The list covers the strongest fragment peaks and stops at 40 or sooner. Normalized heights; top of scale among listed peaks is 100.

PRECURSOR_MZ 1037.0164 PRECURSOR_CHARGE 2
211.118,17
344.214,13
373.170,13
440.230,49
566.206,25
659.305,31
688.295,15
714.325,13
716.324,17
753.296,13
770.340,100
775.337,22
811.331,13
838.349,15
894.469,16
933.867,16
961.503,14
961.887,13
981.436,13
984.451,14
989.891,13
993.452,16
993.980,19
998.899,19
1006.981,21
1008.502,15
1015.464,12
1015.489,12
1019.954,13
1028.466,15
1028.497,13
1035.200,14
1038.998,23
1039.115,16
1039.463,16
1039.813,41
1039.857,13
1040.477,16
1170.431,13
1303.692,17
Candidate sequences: {"ARPDQSDLPAEYWQIQR": 0.60, "another sequence or form": 0.40}
Observed mass: 2072.018 Da
Assignments: 211.12 is b2-NH3 | 440.23 is b4 | 770.34 is b7 | 775.34 is internal PAEYWQ | 1028.50 is precursor-NH3²⁺ | 1303.69 is y10

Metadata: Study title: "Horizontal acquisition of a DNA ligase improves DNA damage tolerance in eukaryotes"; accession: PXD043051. Derived from Adineta vaga. Sample details: material: whole animal soluble protein extract. The protease here was trypsin. The experiment used timsTOF Pro as its mass spectrometer.